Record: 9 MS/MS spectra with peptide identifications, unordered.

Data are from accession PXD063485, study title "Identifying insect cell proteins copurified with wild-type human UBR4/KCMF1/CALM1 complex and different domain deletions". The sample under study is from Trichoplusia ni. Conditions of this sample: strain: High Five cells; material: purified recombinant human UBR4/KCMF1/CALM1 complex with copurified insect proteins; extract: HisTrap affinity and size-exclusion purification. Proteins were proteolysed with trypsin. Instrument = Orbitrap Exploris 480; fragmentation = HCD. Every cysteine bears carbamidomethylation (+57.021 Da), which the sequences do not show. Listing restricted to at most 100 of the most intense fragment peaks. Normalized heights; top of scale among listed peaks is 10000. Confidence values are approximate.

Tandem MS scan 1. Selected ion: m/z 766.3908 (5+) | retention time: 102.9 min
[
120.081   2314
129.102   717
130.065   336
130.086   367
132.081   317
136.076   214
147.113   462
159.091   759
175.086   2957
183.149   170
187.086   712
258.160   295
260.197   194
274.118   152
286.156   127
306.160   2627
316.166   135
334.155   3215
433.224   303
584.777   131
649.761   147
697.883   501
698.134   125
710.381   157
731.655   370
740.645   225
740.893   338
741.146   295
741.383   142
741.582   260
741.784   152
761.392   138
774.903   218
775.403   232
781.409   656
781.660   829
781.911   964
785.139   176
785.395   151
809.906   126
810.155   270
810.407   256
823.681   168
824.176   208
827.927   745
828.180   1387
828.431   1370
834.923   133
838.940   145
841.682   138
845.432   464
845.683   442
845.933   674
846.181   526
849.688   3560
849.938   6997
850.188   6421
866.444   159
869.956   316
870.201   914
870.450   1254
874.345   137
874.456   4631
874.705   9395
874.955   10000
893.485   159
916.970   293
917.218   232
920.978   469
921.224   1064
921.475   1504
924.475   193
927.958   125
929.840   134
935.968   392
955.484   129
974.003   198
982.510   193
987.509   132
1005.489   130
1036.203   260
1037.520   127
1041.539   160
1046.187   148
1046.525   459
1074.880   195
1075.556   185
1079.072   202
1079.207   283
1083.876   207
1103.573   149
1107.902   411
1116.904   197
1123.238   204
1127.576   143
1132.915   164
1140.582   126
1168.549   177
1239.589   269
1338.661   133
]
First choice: FWVSWYGDILRLGRDGETKPIVAYNCRNSNLK
How sure: high, 90%
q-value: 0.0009
Fragment annotation: imm. F = 120.081; y1-18 = 129.102; y1-17 = 130.086; imm. Y = 136.076; y1 = 147.113; imm. W = 159.091; y2 = 260.197; a2 = 306.160; b2 = 334.155; b3 = 433.224; y9(2+) = 584.777; y13(2+) = 774.903; y13(2+) iso1 = 775.403; y14(2+) = 838.940; b15-17(2+) = 924.475; y24(3+) = 929.840; y17(2+) = 982.510; y8 = 1005.489; y27(3+) = 1041.539; y28(3+) = 1103.573; b28(3+) = 1123.238; b19(2+) = 1140.582; y9 = 1168.549; y10 = 1239.589; y11 = 1338.661

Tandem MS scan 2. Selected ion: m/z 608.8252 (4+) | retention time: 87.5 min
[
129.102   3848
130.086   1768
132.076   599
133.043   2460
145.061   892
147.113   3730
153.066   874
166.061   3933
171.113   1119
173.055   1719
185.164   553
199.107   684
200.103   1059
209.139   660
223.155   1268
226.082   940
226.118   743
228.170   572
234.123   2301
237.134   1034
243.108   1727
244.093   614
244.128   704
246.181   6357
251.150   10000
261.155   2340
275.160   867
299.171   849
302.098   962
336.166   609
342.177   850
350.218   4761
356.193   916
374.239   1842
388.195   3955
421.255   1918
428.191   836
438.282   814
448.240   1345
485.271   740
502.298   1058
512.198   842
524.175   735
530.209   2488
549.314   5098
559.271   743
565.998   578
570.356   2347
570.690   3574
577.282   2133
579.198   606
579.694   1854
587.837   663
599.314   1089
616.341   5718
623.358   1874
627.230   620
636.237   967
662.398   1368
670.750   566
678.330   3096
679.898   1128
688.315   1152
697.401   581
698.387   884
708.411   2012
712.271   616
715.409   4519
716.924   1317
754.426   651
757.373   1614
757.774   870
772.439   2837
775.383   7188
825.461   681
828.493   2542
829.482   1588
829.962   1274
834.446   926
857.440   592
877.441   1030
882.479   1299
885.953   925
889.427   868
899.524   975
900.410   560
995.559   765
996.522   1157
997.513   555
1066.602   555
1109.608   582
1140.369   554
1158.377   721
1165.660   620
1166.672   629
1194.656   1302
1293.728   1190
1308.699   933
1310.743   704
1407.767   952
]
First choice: IHVAQIGDALRALGQNPTESDVK
How sure: very high, 99%
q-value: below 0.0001
Fragment annotation: y1-18 = 129.102; y1-17 = 130.086; internal GD-28 = 145.061; y1 = 147.113; internal VA = 171.113; internal GD = 173.055; internal PT = 199.107; internal AQ = 200.103; internal HV-28 = 209.139; a2 = 223.155; y2-18 = 228.170; internal HV = 237.134; internal QN = 243.108; internal GDA = 244.093; y2 = 246.181; b2 = 251.150; b5(2+) = 275.160; internal VAQ = 299.171; b3 = 350.218; y7(2+) = 388.195; b4 = 421.255; y4 = 448.240; internal PTESD = 530.209; b5 = 549.314; y5-18 = 559.271; y5 = 577.282; b11(2+) = 587.837; b12(2+) = 623.358; b6 = 662.398; y6 = 678.330; b13(2+) = 679.898; b14(2+) = 708.411; y7-18 = 757.373; b15(2+) = 772.439; y7 = 775.383; b8 = 834.446; y16(2+) = 857.440; y17-17(2+) = 877.441; y17(2+) = 885.953; y8 = 889.427; y19-18(2+) = 997.513

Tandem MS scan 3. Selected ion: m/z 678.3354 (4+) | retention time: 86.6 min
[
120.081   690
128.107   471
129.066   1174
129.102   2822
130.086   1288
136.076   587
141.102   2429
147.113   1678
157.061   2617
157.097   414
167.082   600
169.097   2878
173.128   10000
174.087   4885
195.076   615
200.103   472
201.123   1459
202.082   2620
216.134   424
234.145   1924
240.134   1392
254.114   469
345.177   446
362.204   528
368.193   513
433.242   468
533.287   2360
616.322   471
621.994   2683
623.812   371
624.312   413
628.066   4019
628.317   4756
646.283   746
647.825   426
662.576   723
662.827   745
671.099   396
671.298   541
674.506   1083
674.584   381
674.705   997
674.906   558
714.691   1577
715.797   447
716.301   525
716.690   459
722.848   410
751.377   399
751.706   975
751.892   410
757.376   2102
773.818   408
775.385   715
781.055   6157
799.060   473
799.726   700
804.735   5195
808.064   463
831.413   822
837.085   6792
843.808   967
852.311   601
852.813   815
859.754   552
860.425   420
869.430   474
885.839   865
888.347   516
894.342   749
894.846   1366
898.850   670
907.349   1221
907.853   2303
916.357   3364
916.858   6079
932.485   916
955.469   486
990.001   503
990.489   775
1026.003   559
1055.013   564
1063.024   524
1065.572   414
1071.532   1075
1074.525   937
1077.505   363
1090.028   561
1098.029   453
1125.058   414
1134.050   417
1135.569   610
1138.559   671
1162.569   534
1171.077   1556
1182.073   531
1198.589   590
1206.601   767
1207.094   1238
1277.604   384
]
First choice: NSPAAQYDNRSLVNDFARSLEQSK
How sure: very high, 99%
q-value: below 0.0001
Fragment annotation: imm. F = 120.081; y1-18 = 129.102; y1-17 = 130.086; imm. Y = 136.076; y1 = 147.113; a2 = 174.087; b2 = 202.082; y2-18 = 216.134; y2 = 234.145; internal PAA = 240.134; y3-17 = 345.177; y3 = 362.204; internal PAAQ = 368.193; y9(2+) = 533.287; y16(3+) = 621.994; y22(4+) = 628.066; y22(4+) iso1 = 628.317; internal PAAQYD = 646.283; y11(2+) = 647.825; y18(3+) = 714.691; y19(3+) = 757.376; y20(3+) = 781.055; y21(3+) = 804.735; y22(3+) = 837.085; y16(2+) = 932.485; y17(2+) = 990.001; y18-17(2+) = 1063.024; y9 = 1065.572; y18(2+) = 1071.532; y19(2+) = 1135.569; y20(2+) = 1171.077; y21(2+) = 1206.601; y21(2+) iso1 = 1207.094; y11-17 = 1277.604

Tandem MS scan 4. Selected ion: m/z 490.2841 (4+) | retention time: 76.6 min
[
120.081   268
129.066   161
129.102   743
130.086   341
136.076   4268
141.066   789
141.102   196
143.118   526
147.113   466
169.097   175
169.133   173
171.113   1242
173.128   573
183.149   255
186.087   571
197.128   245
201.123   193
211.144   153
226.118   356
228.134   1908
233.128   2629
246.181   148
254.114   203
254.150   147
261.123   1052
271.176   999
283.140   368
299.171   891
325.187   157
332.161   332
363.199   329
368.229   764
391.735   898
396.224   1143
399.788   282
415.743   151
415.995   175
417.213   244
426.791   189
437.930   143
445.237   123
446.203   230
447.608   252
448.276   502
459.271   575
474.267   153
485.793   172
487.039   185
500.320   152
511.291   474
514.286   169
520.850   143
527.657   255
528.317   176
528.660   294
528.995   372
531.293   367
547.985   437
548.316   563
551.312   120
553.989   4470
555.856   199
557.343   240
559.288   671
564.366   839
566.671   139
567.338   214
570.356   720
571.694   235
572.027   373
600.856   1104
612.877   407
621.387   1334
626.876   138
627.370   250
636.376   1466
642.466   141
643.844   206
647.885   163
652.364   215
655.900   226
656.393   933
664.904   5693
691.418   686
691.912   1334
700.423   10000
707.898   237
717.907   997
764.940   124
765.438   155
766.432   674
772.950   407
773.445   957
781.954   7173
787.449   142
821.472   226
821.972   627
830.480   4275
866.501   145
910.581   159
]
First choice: LGGAPYASNSLERLRLIK
How sure: very high, 99%
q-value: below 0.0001
Fragment annotation: internal GA = 129.066; y1-18 = 129.102; y1-17 = 130.086; imm. Y = 136.076; internal AP-28 = 141.102; a2 = 143.118; y1 = 147.113; internal AP = 169.097; b2 = 171.113; internal SL-28 = 173.128; internal GGA = 186.087; internal SL = 201.123; internal GAP = 226.118; b3 = 228.134; internal PY-28 = 233.128; internal PY = 261.123; a4 = 271.176; internal GGAP = 283.140; b4 = 299.171; internal APY = 332.161; a5 = 368.229; b5 = 396.224; y6(2+) = 399.788; y8(2+) = 520.850; a6 = 531.293; y14(3+) = 553.989; y9-17(2+) = 555.856; b6 = 559.288; y9(2+) = 564.366; y10-17(2+) = 612.877; y10(2+) = 621.387; y5 = 642.466; y11-18(2+) = 655.900; y11-17(2+) = 656.393; y11(2+) = 664.904; y12-18(2+) = 691.418; y12-17(2+) = 691.912; y12(2+) = 700.423; y13-18(2+) = 772.950; y13-17(2+) = 773.445; y13(2+) = 781.954; y14-18(2+) = 821.472; y14-17(2+) = 821.972; y14(2+) = 830.480; y7-17 = 910.581

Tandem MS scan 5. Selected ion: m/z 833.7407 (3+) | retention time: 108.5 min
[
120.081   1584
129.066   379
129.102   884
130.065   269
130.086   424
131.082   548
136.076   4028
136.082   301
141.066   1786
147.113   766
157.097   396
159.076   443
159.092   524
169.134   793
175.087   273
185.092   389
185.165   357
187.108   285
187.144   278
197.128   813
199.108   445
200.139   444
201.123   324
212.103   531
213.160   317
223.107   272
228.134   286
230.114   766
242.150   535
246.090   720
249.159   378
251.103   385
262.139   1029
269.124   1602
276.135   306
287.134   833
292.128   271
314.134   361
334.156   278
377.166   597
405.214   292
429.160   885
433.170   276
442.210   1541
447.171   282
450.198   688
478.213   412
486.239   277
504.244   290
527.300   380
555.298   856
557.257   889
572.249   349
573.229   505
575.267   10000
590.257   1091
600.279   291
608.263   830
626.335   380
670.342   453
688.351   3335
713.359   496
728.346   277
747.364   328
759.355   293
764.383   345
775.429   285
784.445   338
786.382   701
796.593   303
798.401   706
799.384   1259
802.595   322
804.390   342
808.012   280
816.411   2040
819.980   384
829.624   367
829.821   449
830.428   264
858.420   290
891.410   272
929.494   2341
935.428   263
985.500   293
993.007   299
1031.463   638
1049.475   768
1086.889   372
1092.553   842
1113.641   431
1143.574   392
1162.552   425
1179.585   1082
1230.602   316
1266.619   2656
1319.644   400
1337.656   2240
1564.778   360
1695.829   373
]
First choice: GTQYGTPVMNIASSYLQLPTDDK
How sure: very high, 99%
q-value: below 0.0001
Fragment annotation: y1-18 = 129.102; y1-17 = 130.086; a2 = 131.082; imm. Y = 136.076; b2-18 = 141.066; y1 = 147.113; b2 = 159.076; internal PV-28 = 169.134; internal PV = 197.128; internal TP = 199.108; internal NI-28 = 200.139; internal TQ-18 = 212.103; internal SY-28 = 223.107; internal NI = 228.134; internal TQ = 230.114; internal LQ = 242.150; internal MN = 246.090; internal SY = 251.103; y2 = 262.139; b3-18 = 269.124; b3 = 287.134; internal QY = 292.128; internal PTD = 314.134; y3 = 377.166; internal YLQ = 405.214; internal PTDD = 429.160; b4-17 = 433.170; internal PVMN = 442.210; b4 = 450.198; y4 = 478.213; internal PVMNI = 555.298; y5-18 = 557.257; y5 = 575.267; b6-18 = 590.257; b6 = 608.263; internal PVMNIA = 626.335; y6-18 = 670.342; y6 = 688.351; b8-18 = 786.382; y7-18 = 798.401; y7-17 = 799.384; b8 = 804.390; y7 = 816.411; y8 = 929.494; b9 = 935.428; b10-18 = 1031.463; b10 = 1049.475; y9 = 1092.553; b11 = 1162.552; y10 = 1179.585; y11 = 1266.619; y12-18 = 1319.644; y12 = 1337.656; y14 = 1564.778; y15 = 1695.829

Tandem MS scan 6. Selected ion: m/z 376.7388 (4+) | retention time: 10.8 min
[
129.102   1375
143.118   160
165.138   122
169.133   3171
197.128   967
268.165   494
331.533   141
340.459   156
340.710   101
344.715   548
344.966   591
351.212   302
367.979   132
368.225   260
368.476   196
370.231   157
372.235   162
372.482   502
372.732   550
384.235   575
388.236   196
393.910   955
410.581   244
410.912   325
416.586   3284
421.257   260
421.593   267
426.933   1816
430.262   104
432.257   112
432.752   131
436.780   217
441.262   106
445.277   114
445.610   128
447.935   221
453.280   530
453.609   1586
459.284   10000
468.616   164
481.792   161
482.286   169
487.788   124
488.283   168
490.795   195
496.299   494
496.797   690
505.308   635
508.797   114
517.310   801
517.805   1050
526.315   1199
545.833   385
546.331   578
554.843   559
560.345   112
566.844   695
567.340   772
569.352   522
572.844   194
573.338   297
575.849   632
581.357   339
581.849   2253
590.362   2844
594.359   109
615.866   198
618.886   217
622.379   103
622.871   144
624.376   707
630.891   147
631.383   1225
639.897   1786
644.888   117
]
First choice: KPVAVHSRARVRK
How sure: very high, 99%
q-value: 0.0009
Fragment annotation: y1-18 = 129.102; internal PV-28 = 169.133; internal PV = 197.128; internal PVA = 268.165; y12(4+) = 344.715; y12(4+) iso1 = 344.966; b7-18(2+) = 351.212; b10(3+) = 368.225; y9(3+) = 370.231; precursor-18(4+) = 372.235; precursor-17(4+) = 372.482; precursor-17(4+) iso1 = 372.732; y10(3+) = 393.910; y11(3+) = 426.933; y7(2+) = 436.780; b12(3+) = 453.280; y12(3+) = 459.284; y8-18(2+) = 496.299; y8-17(2+) = 496.797; y8(2+) = 505.308; y9-18(2+) = 545.833; y9-17(2+) = 546.331; y9(2+) = 554.843; y10-18(2+) = 581.357; y10-17(2+) = 581.849; y10(2+) = 590.362; y11-18(2+) = 630.891; y11-17(2+) = 631.383; y11(2+) = 639.897

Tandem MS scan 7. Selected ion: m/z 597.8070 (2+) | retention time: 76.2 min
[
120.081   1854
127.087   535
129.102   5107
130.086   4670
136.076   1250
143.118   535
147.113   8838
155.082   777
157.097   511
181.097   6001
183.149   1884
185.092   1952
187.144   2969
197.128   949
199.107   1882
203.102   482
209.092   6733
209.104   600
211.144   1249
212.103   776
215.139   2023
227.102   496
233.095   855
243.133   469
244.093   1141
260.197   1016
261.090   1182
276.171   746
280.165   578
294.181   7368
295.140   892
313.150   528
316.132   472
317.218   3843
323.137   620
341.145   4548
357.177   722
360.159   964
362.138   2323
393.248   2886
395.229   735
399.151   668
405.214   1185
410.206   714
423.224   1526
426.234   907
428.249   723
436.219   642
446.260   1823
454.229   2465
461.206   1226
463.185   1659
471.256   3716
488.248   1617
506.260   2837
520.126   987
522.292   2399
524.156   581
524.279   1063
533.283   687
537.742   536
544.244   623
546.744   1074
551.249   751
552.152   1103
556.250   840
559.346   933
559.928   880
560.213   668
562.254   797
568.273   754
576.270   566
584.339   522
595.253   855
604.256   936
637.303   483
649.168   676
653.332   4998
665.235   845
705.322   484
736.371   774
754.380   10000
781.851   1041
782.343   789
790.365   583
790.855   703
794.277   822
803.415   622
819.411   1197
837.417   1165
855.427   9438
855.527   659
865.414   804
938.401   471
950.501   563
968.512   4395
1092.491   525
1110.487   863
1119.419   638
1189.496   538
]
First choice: EPLTTMEVFK
How sure: very high, 99%
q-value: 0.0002
Fragment annotation: imm. F = 120.081; y1-18 = 129.102; y1-17 = 130.086; y1 = 147.113; internal PL-28 = 183.149; internal TT-18 = 185.092; internal LT-28 = 187.144; internal LT-18 = 197.128; a2 = 199.107; internal TT = 203.102; b2-18 = 209.092; internal PL = 211.144; internal LT = 215.139; b2 = 227.102; internal TM = 233.095; internal ME = 261.090; y2-18 = 276.171; y2 = 294.181; internal MEV = 360.159; internal TME = 362.138; y3 = 393.248; b4-18 = 423.224; internal TMEV = 461.206; internal TTME = 463.185; y4 = 522.292; y9(2+) = 533.283; y5 = 653.332; y6-18 = 736.371; y6 = 754.380; y7-18 = 837.417; y7 = 855.427; y8-18 = 950.501; y8 = 968.512

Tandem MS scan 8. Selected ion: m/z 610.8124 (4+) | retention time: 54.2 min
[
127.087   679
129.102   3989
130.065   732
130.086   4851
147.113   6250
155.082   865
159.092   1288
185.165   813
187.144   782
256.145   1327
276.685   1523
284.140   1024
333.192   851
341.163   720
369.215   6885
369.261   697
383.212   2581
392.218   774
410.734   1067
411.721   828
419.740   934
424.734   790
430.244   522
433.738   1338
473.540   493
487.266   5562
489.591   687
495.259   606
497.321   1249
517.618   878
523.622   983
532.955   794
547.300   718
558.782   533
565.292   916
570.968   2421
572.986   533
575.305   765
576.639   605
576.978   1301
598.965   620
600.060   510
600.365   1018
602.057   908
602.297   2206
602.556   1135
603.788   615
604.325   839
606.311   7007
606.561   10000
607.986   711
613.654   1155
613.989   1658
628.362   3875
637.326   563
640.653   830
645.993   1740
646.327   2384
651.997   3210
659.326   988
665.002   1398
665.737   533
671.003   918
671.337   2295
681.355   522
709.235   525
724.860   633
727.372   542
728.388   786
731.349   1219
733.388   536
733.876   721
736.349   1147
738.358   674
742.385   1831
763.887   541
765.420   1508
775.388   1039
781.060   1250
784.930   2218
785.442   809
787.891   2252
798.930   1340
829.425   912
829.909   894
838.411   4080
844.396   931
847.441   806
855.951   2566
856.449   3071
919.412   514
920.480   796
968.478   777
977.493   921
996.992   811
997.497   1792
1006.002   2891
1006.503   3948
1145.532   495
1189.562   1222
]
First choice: VLRQMHTICRTSINQDGPWK
How sure: very high, 99%
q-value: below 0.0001
Fragment annotation: internal GP-28 = 127.087; y1-18 = 129.102; y1-17 = 130.086; y1 = 147.113; internal GP = 155.082; imm. W = 159.092; a2 = 185.165; internal PW-28 = 256.145; internal PW = 284.140; y2 = 333.192; internal GPW = 341.163; b3 = 369.261; b6(2+) = 383.212; b7-18(2+) = 424.734; y3 = 430.244; b7(2+) = 433.738; y4 = 487.266; b12(3+) = 495.259; b4 = 497.321; b13(3+) = 532.955; b14(3+) = 570.968; a5 = 600.365; y5 = 602.297; precursor-18(4+) = 606.311; precursor-17(4+) = 606.561; b15(3+) = 613.654; b15(3+) iso1 = 613.989; b5 = 628.362; b16(3+) = 651.997; b17(3+) = 671.003; y12(2+) = 731.349; b12-17(2+) = 733.876; b12(2+) = 742.385; b6 = 765.420; y19(3+) = 781.060; y13(2+) = 787.891; b13(2+) = 798.930; y14-17(2+) = 829.909; y14(2+) = 838.411; y7 = 844.396; b14-17(2+) = 847.441; b14(2+) = 855.951; b14(2+) iso1 = 856.449; b16-18(2+) = 968.478; b16(2+) = 977.493; b17-18(2+) = 996.992; b17-17(2+) = 997.497; b17(2+) = 1006.002; b17(2+) iso1 = 1006.503

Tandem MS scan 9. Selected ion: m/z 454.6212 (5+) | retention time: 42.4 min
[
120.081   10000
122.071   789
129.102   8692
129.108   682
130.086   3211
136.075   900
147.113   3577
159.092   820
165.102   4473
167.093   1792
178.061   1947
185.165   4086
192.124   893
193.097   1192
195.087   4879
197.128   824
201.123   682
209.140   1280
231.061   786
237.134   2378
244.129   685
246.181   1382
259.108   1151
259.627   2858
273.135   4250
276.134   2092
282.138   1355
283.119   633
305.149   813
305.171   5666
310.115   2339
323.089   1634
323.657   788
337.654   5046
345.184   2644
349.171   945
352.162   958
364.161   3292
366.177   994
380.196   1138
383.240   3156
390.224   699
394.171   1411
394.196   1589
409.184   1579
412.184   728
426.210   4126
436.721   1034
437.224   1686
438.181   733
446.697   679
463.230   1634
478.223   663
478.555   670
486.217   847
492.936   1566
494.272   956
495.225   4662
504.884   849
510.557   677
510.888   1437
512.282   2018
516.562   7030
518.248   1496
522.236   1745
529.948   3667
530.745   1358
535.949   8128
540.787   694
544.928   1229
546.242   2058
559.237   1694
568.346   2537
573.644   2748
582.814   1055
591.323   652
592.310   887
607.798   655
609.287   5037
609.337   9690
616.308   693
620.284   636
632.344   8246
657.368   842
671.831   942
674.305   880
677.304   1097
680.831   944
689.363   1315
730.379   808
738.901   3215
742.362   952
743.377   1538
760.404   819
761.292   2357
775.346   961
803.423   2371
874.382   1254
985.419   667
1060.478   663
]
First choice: GHDVHQLSDAEKDDIPEHVK
How sure: very high, 99%
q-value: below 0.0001
Fragment annotation: y1-18 = 129.102; y1-17 = 130.086; y1 = 147.113; a2 = 167.093; y3(2+) = 192.124; b2 = 195.087; y2 = 246.181; y5(2+) = 305.171; b3 = 310.115; b6(2+) = 337.654; internal HDV = 352.162; internal PEH = 364.161; internal EHV = 366.177; y3 = 383.240; b7(2+) = 394.196; b4 = 409.184; internal PEHV = 463.230; b13(3+) = 478.223; b13(3+) iso1 = 478.555; b9-18(2+) = 486.217; y4-18 = 494.272; b9(2+) = 495.225; y4 = 512.282; b14(3+) = 516.562; a5 = 518.248; b10-17(2+) = 522.236; b10(2+) = 530.745; y9(2+) = 540.787; b5 = 546.242; y5-18 = 591.323; y5-17 = 592.310; y5 = 609.337; b6 = 674.305; b10 = 1060.478